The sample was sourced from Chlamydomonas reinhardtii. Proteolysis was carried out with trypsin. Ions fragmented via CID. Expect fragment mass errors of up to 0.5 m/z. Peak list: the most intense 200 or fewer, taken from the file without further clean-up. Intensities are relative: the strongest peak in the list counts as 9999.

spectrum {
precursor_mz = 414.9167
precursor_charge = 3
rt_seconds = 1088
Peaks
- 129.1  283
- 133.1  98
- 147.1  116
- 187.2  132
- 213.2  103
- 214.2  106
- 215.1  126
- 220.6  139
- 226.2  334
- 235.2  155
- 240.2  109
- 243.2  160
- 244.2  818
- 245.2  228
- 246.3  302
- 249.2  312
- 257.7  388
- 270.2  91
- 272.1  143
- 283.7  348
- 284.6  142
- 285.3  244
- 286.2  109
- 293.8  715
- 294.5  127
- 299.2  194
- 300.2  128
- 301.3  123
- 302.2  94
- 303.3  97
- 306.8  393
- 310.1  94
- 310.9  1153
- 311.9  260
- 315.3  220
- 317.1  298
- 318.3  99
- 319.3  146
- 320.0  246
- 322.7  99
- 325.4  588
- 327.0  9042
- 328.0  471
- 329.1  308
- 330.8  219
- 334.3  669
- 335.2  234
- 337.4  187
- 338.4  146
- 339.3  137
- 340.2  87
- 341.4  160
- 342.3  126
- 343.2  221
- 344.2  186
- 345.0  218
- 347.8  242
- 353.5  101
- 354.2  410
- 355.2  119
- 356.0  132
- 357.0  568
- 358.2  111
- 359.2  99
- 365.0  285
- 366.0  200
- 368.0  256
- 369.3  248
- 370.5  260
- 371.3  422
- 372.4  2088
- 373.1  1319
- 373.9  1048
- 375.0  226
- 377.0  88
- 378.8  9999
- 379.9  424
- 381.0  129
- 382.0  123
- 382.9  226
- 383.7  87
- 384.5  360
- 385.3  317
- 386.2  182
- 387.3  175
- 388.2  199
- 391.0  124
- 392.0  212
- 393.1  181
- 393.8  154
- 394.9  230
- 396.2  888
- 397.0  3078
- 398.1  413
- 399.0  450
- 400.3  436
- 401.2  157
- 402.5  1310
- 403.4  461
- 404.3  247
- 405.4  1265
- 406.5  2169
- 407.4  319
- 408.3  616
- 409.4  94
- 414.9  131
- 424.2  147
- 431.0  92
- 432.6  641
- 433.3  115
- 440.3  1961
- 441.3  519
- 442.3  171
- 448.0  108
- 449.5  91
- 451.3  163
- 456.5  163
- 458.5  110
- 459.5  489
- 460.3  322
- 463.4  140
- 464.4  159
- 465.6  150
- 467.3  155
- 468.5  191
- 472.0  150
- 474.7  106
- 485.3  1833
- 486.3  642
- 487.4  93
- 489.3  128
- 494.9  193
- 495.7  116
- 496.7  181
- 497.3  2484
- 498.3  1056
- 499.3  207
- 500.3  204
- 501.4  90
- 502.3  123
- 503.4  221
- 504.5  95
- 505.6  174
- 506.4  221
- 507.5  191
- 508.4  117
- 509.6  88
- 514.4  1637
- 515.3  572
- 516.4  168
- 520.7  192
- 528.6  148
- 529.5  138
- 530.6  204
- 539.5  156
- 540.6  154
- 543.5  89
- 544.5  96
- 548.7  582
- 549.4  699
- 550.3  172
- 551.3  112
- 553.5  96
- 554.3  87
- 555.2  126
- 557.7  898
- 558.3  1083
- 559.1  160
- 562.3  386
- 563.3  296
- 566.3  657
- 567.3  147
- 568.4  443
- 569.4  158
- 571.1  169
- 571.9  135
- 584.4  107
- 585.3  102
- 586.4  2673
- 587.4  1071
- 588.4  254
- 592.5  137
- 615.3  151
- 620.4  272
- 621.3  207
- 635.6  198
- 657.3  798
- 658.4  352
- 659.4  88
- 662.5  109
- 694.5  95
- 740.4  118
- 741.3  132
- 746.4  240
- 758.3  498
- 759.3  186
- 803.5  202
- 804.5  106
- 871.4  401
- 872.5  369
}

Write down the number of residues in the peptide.
11 residues long.

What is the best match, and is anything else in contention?
RGLLGC[Carbamidomethyl]TIKPK - firm, 99%

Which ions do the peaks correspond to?
327.0 (b3), 586.4 (y5), 497.3 (b5), 372.4 (y3), 440.3 (b4), 485.3 (y4), 402.5 (y7²⁺), 587.4 (y5+i), 498.3 (b5+i), 244.2 (y2), 657.3 (b6), 486.3 (y4+i), 441.3 (b4+i), 758.3 (b7), 658.4 (b6+i), 746.4 (y6), 803.5 (y7), 759.3 (b7+i), 804.5 (y7+i)

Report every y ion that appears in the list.
y2, y3, y4, y5, y6 and y7.